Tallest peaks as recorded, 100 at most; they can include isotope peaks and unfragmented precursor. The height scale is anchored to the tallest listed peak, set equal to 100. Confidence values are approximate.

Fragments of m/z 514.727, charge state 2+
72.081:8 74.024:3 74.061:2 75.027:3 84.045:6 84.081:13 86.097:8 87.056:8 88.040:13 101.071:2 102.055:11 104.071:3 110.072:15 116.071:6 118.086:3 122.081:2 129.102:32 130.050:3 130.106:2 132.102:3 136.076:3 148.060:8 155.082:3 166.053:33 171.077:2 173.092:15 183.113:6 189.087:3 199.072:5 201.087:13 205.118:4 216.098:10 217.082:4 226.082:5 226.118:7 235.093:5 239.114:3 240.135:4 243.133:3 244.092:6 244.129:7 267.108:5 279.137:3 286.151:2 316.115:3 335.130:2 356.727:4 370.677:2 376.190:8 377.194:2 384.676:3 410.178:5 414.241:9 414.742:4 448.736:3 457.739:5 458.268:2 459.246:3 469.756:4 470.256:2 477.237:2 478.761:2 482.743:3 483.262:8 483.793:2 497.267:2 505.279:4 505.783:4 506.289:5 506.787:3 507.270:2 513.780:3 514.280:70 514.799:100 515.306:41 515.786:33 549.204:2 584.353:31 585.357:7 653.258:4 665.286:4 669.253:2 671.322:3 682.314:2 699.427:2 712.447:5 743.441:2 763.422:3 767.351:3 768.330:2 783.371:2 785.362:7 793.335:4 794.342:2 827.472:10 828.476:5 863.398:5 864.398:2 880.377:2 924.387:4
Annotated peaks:
166.053 y1 +M(ox)
279.137 y2 +L
376.190 y3 +P
477.237 y4 +T
671.322 y6 +GH
785.362 y7 +N
244.092 b2 +NE
653.258 b6
863.398 b8 +PL
767.351 y7-H2O
768.330 y7-NH3
226.082 b2-H2O
87.056 a1
216.098 a2
410.178 NGHT internal
74.061 Imm-T
84.045 Imm-E-H2O
86.097 Imm-L/I
102.055 Imm-E
110.072 Imm-H
377.194 y3 M+1
864.398 b8 M+1
Peptide matches:
#1 NENGHTPLM(ox) - high
Formula: C41H65N13O16S
Cleavages seen: 6 of 8
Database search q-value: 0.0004
Observed mass: 1027.439 Da
Further peaks fit a co-eluting peptide: AEDKPRAQL (2+), giving y1 132.102, b2 201.087, b3 316.115, y5 584.353, y6 712.447, y7 827.472

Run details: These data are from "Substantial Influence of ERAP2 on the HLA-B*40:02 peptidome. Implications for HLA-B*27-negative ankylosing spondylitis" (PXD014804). The sample analysed here came from Homo sapiens. Recorded for this sample: strain: HMy2.C1R transfected with HLA-B*40:02; material: B lymphoblastoid cells; extract: HLA class I-bound peptides (W6/32 immunoaffinity, acid elution). Undigested sample; no protease applied. Note that the data were acquired on Q Exactive with HCD fragmentation.